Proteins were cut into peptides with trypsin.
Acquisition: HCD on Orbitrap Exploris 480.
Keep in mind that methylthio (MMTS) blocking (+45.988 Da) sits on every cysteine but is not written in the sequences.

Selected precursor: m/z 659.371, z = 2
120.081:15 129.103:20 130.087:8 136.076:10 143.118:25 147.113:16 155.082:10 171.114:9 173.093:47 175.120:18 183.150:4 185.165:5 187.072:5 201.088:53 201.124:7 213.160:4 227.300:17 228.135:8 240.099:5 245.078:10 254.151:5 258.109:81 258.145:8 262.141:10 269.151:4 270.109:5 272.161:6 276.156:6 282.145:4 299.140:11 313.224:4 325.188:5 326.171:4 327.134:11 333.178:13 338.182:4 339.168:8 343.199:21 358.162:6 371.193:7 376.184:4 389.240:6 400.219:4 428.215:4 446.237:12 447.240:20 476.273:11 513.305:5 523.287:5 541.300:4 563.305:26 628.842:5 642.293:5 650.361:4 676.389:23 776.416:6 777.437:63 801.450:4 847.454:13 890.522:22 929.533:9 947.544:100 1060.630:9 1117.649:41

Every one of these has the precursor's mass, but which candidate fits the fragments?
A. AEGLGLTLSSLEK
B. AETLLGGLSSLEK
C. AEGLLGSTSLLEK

Answer A: AEGLGLTLSSLEK. Number of matched b and y ions: 16 for A, 8 for B and 11 for C.

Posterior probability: 90%
Labelled peaks: 147.113 y1, 276.156 y2, 389.240 y3, 476.273 y4, 563.305 y5, 676.389 y6, 777.437 y7, 890.522 y8, 947.544 y9, 1060.630 y10, 1117.649 y11, 201.088 b2, 258.109 b3, 371.193 b4, 428.215 b5, 541.300 b6, 129.103 y1-H2O, 130.087 y1-NH3, 258.145 y2-H2O, 929.533 y9-H2O, 240.099 b3-H2O, 523.287 b6-H2O, 173.093 a2, 343.199 a4, 400.219 a5, 513.305 a6, 650.361 precursor-H2O^2, 143.118 int GL-CO, 171.114 int GL, 187.072 int EG, 201.124 int LS, 228.135 int GLG, 254.151 int GLT-H2O, 272.161 int GLT